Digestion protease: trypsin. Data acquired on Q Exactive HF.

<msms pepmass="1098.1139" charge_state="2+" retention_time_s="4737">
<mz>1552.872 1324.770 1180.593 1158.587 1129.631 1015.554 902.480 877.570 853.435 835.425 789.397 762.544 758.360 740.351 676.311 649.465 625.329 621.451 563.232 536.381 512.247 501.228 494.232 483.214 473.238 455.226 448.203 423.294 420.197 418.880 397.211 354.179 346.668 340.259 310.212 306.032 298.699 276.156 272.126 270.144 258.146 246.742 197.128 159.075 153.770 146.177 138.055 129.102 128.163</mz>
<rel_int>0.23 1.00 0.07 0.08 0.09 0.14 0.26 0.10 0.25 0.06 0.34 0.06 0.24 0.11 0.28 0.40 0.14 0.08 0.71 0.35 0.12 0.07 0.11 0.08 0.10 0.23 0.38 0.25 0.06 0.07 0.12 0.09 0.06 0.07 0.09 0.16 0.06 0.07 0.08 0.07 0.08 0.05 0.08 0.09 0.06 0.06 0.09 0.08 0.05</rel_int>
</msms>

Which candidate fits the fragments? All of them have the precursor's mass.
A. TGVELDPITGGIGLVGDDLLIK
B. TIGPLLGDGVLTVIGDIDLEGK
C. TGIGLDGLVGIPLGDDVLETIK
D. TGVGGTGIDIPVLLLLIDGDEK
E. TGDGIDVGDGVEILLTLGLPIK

D = TGVGGTGIDIPVLLLLIDGDEK.

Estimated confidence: 99%
Explained peaks: 129.102 -> y1-H2O+, 159.075 -> b2+, 197.128 -> internal PV, 258.146 -> b3+, 276.156 -> y2+, 310.212 -> internal IPV, 340.259 -> internal LLL, 354.179 -> b5-H2O+, 423.294 -> internal IPVL, 448.203 -> y4+, 455.226 -> b6-H2O+, 473.238 -> b6+, 512.247 -> b7-H2O+, 536.381 -> internal PVLLL, 563.232 -> y5+, 625.329 -> b8-H2O+, 649.465 -> internal PVLLLL, 676.311 -> y6+, 740.351 -> b9-H2O+, 758.360 -> b9+, 789.397 -> y7+, 853.435 -> b10-H2O+, 902.480 -> y8+, 1015.554 -> y9+, 1324.770 -> y12+, 1552.872 -> y14+